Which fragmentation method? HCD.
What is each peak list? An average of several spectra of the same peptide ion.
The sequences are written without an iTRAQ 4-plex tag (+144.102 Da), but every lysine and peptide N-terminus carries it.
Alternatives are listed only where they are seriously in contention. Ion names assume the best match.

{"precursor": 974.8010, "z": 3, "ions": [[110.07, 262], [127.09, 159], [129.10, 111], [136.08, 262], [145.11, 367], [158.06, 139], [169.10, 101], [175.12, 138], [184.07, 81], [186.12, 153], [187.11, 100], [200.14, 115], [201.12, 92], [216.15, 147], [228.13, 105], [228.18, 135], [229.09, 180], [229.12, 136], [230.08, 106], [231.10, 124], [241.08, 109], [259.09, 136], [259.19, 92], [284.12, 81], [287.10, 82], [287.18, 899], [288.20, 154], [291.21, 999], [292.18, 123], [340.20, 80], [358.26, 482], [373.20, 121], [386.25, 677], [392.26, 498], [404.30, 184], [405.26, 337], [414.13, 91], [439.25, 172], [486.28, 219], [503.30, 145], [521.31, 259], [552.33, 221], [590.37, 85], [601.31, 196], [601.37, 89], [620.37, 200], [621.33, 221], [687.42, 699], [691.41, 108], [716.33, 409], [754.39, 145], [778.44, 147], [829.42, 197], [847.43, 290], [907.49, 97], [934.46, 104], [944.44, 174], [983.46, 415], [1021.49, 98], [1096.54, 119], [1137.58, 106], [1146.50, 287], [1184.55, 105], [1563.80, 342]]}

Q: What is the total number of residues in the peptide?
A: It has 23 residues.

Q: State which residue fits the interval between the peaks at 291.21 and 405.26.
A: Delta = 114.05; match: asparagine (N) (residue mass 114.04).

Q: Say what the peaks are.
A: [(136.08, "Y immonium"), (145.11, "intact tag"), (291.21, "y1"), (292.18, "b1"), (405.26, "y2"), (439.25, "b2"), (552.33, "b3"), (621.33, "y4"), (754.39, "b5"), (829.42, "y6-H2O"), (847.43, "y6"), (934.46, "y7"), (983.46, "b7"), (1021.49, "y8"), (1096.54, "b8"), (1184.55, "y9")]

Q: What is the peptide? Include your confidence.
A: FFLSDNDIVSDNNIYSSPESENK
How sure: almost certain

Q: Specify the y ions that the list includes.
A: y1, y2, y4, y6, y7, y8 and y9.